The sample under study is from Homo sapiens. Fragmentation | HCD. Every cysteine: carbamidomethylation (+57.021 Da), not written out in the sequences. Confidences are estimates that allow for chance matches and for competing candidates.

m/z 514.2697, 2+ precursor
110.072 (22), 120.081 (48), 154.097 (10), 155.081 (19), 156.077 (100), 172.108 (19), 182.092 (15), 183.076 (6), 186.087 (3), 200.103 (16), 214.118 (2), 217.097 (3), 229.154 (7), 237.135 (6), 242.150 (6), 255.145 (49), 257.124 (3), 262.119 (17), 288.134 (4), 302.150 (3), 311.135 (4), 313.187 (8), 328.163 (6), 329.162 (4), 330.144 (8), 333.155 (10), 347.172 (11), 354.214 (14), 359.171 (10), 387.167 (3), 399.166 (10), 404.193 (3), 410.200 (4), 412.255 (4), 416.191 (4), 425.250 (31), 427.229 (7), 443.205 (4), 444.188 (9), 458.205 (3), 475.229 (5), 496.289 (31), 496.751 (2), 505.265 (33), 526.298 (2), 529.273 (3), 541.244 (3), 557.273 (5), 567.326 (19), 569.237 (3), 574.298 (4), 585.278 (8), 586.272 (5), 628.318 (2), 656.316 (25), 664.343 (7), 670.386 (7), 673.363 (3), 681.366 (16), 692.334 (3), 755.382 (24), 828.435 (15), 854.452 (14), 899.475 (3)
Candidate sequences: {"QAFNAAAVVH": "high"}
Modified residues: none
Mass error: +0.2 ppm
Bonds covered: 9 of 9
Protein: Calcium/calmodulin-dependent protein kinase type 1G (CAMK1G, Q96NX5)
Protein positions: 306-315
Neutral mass: 1026.525 Da
Order not shown by the fragments: none
Annotated peaks: imm. H 110.072, imm. F 120.081, y1 156.077, a2 172.108, b2-H2O 182.092, b2-NH3 183.076, int(NA) 186.087, b2 200.103, int(AAA) 214.118, y2-H2O 237.135, int(AAV) 242.150, y2 255.145, int(NAA) 257.124, int(FN) 262.119, int(AAAV) 313.187, int(NAAA) 328.163, b3-H2O 329.162, b3-NH3 330.144, int(AFN) 333.155, b3 347.172, y3 354.214, int(AFNA) 404.193, y4 425.250, b4-H2O 443.205, b4-NH3 444.188, y5 496.289, precursor-H2O++ 505.265, y6 567.326, b6-H2O 585.278, b7-H2O 656.316, y7-NH3 664.343, y7 681.366, b8-H2O 755.382, y8 828.435, b9-H2O 854.452, y9 899.475